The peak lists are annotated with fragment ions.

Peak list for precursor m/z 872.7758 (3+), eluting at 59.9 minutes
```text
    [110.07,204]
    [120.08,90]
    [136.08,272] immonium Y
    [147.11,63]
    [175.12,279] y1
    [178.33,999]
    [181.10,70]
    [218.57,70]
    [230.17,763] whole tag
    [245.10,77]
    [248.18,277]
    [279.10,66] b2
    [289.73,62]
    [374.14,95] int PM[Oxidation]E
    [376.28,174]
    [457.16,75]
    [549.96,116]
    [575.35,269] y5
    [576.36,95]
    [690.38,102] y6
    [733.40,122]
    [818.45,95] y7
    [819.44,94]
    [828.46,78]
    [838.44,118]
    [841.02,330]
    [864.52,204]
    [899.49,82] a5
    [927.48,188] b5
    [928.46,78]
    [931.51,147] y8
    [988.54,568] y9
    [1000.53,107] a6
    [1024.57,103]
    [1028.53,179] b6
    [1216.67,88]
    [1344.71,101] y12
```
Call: YDQYK[TMT6plex]TPM[Oxidation]ENIGLQDSLLSR
Posterior probability: 95%
Close rivals: none
Molecular formula: C111[13C]4H183N28[15N]O38S
Calculated monoisotopic mass: 2615.3104 Da
Mass error: -1.8 ppm
Explained intensity: 48%
Bond coverage: 10 of 19
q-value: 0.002
Protein's organism: Homo sapiens
Order not fixed by the main ion series: Y1-D2, Q3-K5, P7-M8, E9-I11, S16-S19

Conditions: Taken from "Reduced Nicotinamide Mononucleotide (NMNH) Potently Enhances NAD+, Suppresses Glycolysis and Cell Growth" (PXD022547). The specimen is from Homo sapiens. Sample conditions: material: cultured cells. Protease used: trypsin. Note that the data were acquired on Orbitrap Fusion Lumos with HCD fragmentation.